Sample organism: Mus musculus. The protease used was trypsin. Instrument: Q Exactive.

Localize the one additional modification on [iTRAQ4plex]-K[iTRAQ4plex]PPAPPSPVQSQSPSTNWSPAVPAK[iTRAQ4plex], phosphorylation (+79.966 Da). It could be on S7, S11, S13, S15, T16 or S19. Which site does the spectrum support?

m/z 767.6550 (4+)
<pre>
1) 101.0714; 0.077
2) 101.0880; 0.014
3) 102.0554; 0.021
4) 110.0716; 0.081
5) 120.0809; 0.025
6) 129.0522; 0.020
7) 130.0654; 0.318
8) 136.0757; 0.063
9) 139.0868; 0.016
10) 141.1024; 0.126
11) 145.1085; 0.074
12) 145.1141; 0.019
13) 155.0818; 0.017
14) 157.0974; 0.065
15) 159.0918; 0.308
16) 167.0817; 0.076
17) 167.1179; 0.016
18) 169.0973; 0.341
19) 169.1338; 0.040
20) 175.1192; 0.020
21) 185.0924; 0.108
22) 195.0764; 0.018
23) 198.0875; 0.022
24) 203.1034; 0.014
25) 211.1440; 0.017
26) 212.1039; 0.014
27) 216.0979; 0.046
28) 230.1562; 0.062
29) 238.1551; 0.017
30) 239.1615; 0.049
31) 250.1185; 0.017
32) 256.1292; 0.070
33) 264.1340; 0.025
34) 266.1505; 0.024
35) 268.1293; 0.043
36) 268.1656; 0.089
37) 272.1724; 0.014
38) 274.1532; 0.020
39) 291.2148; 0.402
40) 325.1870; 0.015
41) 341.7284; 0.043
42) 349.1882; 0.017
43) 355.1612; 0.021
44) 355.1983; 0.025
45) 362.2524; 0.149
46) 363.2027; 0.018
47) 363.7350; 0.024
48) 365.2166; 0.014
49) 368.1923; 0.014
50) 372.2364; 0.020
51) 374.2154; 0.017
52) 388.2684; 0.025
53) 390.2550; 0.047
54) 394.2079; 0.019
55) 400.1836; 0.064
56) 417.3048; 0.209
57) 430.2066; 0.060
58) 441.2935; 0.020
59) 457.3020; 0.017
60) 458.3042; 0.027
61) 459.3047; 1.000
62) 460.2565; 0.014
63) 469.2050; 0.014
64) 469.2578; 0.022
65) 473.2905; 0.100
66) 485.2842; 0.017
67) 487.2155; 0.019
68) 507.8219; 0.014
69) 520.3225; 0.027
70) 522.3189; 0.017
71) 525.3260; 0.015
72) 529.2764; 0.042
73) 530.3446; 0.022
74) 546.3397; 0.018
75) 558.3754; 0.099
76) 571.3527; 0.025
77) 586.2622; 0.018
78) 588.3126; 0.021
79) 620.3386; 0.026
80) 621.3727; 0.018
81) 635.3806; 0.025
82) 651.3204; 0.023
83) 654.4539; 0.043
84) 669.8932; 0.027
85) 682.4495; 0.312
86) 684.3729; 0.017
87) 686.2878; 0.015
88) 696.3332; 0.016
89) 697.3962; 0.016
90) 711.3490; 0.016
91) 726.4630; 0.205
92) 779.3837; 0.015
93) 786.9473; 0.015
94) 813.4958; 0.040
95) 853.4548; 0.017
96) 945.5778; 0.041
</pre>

With the modification at S7, the peptide reads [iTRAQ4plex]-K[iTRAQ4plex]PPAPPS[Phospho]PVQSQSPSTNWSPAVPAK[iTRAQ4plex]. Looking at b9++ at 620.3386 and b10++ at 684.3729, the match is with S7, not with S11. When tested against b9++ at 620.3386 and b10++ at 684.3729, the placement at S7 holds and the placement at S13 does not. S7, not S15, is consistent with b9++ at 620.3386 and b10++ at 684.3729.

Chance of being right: 99%
Fragment ions:
459.30 y3+
291.21 y1+
169.10 PA internal
682.45 b4+
159.09 imm. W
417.30 b1+
726.46 y6+
362.25 y2+
141.10 PA-CO internal
185.09 SP internal
473.29 b7-H3PO4++
558.38 y4+
268.17 PAV internal
101.07 imm. Q
167.08 SP-H2O internal
145.11 whole tag
256.13 SPA internal
157.10 SP-CO internal
400.18 SQSP internal
230.16 y3++
390.26 b5++
216.10 QS internal
654.45 a4+
341.73 b4++
945.58 b7-H3PO4+
813.50 y7+
620.34 b9++
571.35 b9-H3PO4++
635.38 b10-H3PO4++
355.20 SPAV internal
363.74 y6++
266.15 PPA internal
198.09 QS-H2O internal
441.29 y3-H2O+
586.26 PSTNW internal
363.20 PPAP internal
684.37 b10++
686.29 PPS[Phospho]PVQ internal
325.19 PVQ internal
460.26 PPAPP internal
365.22 PAVP internal